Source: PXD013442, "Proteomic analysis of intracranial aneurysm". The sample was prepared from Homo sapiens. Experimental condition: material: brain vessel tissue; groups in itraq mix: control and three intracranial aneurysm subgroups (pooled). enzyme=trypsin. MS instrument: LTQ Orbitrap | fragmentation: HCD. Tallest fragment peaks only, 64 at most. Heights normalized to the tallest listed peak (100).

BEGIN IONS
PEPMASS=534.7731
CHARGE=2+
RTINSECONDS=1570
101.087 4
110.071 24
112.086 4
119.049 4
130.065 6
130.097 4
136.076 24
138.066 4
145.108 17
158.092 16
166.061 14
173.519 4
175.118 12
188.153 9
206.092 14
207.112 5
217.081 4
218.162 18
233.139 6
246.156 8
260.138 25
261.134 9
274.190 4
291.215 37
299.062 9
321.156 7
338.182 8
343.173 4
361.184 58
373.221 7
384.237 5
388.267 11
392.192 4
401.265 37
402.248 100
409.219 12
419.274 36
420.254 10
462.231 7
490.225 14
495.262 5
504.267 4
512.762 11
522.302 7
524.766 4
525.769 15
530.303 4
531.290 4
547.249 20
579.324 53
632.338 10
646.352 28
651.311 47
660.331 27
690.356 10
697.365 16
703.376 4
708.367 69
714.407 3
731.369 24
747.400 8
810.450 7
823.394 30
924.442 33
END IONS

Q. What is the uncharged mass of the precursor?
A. Computed: 1067.532 Da. Method: (m/z − 1.00728) × 2.

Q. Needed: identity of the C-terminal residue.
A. R (arginine).

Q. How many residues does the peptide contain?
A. Its length is 8 residues.

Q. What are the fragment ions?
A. 175.118 is y1+ +R, 338.182 is y2+ +Y, 409.219 is y3+ +A, 522.302 is y4+ +I, 579.324 is y5+ +G, 708.367 is y6+ +E, 823.394 is y7+ +D, 246.156 is b1+ +[+144.1021]-T, 361.184 is b2+ +D, 490.225 is b3+ +E, 547.249 is b4+ +G, 660.331 is b5+ +I, 731.369 is b6+ +A, 158.092 is y1-NH3+, 321.156 is y2-NH3+, 392.192 is y3-NH3+, 690.356 is y6-H2O+, 343.173 is b2-H2O+, 218.162 is a1+, 462.231 is a3+, 632.338 is a5+, 703.376 is a6+, 525.769 is parent-H2O++, 112.086 is immonium R-NH3, 136.076 is immonium Y, 145.108 is cleaved tag

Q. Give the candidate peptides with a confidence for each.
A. [+144.1021]-TDEGIAYR
Match probability: 99%

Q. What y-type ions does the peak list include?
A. y1, y2, y3, y4, y5, y6 and y7.

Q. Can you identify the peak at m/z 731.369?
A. At m/z 731.369 the ion is b6+, which denotes the first 6 residues (TDEGIA), charge 1+.